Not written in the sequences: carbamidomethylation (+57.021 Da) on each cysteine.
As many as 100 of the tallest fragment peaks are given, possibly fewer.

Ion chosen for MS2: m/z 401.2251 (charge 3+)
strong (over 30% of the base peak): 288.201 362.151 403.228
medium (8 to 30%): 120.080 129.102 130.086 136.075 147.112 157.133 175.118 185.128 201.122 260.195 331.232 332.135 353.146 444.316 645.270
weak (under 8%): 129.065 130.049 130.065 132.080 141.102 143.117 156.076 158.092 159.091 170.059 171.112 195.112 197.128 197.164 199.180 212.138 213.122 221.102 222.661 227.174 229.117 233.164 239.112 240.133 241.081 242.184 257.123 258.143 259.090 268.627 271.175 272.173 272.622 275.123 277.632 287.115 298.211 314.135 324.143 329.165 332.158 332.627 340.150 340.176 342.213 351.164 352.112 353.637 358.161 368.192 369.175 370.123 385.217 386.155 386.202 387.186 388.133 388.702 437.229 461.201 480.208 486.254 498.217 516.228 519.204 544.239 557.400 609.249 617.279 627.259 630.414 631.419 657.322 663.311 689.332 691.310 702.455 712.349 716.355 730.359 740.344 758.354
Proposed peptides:
  KEEEELIALK, probability 99%
Molecular formula: C53H92N12O19 | Monoisotopic mass: 1200.6602 Da | Precursor mass error: -5.6 ppm | Order taken from the database: K1-E2
Annotation:
147.112 → y1
331.232 → y3
129.102 → y1-H2O
444.316 → y4
260.195 → y2
130.086 → y1-NH3
645.270 → b5
516.228 → b4
758.354 → b6
627.259 → b5-H2O
240.133 → b2-H2O
498.217 → b4-H2O
298.211 → internal LIA
387.186 → b3
557.400 → y5
369.175 → b3-H2O
258.143 → b2
388.133 → internal EEE
242.184 → y2-H2O
222.661 → y4²⁺
617.279 → a5
740.344 → b6-H2O
730.359 → a6
370.123 → internal EEE-H2O
314.135 → b5-H2O²⁺

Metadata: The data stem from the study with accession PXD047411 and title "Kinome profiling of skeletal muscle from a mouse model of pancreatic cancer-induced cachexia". The biological material was derived from Mus musculus. The study examines how pancreatic cancer-induced cachexia changes the active kinome of skeletal muscle. Mice received orthotopic pancreatic cancer cells or a sham surgery. Quadriceps muscle was collected when tumour-bearing mice showed cachexia and was profiled by kinase inhibitor bead enrichment and LC-MS/MS. Sample details: strain: C57BL/6J; material: quadriceps muscle; extract: multiplexed kinase inhibitor bead enrichment. Proteolytic enzyme: trypsin. Instrument and fragmentation method: Q Exactive HF, HCD.